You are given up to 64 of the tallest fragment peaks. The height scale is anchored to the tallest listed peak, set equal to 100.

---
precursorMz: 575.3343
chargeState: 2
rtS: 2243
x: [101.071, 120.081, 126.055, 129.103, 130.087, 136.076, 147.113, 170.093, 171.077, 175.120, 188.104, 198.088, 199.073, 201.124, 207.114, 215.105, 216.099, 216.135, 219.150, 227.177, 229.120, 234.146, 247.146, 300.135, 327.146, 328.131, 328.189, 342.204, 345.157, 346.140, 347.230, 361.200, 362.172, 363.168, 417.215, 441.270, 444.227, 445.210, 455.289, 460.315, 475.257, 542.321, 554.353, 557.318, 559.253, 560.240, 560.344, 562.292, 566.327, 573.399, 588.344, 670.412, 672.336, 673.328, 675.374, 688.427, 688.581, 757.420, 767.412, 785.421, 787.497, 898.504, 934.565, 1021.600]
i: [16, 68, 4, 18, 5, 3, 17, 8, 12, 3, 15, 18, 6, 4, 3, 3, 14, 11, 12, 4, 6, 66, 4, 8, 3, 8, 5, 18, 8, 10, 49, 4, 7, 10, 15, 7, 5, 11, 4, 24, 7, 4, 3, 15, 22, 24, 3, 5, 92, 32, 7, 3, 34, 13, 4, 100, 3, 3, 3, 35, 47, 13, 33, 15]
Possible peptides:
1) QSFVDLIISK (prob. 99%)
Theoretical neutral mass: 1148.6441 Da
Matched intensity: 88%
Backbone bonds with an ion: 9 of 9
Protein's organism: Methanococcus maripaludis
Measured neutral mass: 1148.654 Da
Stretches of unproven order: none
Annotation:
  101.071 a1
  120.081 Imm-F
  129.103 y1-18
  130.087 y1-17
  147.113 y1
  188.104 a2
  198.088 b2-18
  199.073 b2-17
  201.124 int IS
  215.105 int VD
  216.099 b2
  216.135 y2-18
  219.150 int FV-28
  227.177 int LI
  229.120 int DL
  234.146 y2
  247.146 int FV
  328.189 int VDL
  342.204 int DLI
  345.157 b3-18
  346.140 b3-17
  347.230 y3
  362.172 int FVD
  363.168 b3
  441.270 int VDLI
  444.227 b4-18
  445.210 b4-17
  455.289 int DLII
  460.315 y4
  475.257 int FVDL
  559.253 b5-18
  560.240 b5-17
  566.327 prec-18^2
  573.399 y5
  670.412 y6-18
  672.336 b6-18
  673.328 b6-17
  688.427 y6
  785.421 b7-18
  787.497 y7
  898.504 b8-18
  934.565 y8
  1021.600 y9

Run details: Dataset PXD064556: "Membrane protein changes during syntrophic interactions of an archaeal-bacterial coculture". Organisms in this study: Nitratidesulfovibrio vulgaris str. Hildenborough and Methanococcus maripaludis S2. The sample: material: whole cells; medium: CCMA medium, anaerobic, 37 °C; time: stationary phase. The protein sample was treated with trypsin for digestion. Recorded with HCD fragmentation (instrument: Orbitrap Exploris 480).